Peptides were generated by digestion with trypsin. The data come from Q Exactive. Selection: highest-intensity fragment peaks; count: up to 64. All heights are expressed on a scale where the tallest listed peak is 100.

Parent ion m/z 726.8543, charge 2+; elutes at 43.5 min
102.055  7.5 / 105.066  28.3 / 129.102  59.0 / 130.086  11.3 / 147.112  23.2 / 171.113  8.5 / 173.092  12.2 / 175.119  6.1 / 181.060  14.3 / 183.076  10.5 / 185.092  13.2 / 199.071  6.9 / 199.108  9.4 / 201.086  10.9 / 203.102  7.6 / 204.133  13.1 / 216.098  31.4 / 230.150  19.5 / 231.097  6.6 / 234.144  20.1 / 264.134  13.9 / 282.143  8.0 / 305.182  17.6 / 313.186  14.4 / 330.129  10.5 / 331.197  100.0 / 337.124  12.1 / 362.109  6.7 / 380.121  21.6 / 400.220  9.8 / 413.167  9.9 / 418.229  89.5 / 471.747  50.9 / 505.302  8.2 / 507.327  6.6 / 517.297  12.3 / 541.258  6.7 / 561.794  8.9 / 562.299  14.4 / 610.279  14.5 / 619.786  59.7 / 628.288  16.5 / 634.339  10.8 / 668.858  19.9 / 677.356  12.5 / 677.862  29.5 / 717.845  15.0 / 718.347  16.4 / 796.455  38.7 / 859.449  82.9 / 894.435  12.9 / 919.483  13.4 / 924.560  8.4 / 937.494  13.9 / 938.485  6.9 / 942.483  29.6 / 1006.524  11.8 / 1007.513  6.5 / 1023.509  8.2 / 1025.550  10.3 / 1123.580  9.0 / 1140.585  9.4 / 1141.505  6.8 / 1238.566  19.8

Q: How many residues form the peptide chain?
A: 13 residues.

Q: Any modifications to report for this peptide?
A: Yes (phosphorylation on S6).

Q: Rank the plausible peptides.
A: EAETKS[Phospho]PLVSPSK
Match probability: 0.99

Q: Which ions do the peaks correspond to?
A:
102.055 a1+
129.102 y1-H2O+
130.086 y1-NH3+
147.112 y1+
173.092 a2+
183.076 b2-H2O+
185.092 internal SP
201.086 b2+
203.102 internal ET-CO
230.150 internal TK
231.097 internal ET
234.144 y2+
313.186 y3-H2O+
330.129 b3+
331.197 y3+
400.220 y4-H2O+
413.167 b4-H2O+
418.229 y4+
517.297 y5+
541.258 b5-H2O+
610.279 b11++
628.288 b6-H3PO4+
677.862 precursor-H3PO4++
717.845 precursor-H2O++
718.347 precursor-H2O++ isotope
796.455 y8-H3PO4+
894.435 y8+
937.494 b9-H3PO4+
1123.580 y10+

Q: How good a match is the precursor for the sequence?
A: Expected m/z 726.8527; deviation +2.2 ppm.

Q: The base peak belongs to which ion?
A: m/z 331.197 represents y3+, namely the last 3 residues (PSK), charge 1+.

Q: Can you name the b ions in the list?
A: b2, b3 and b11.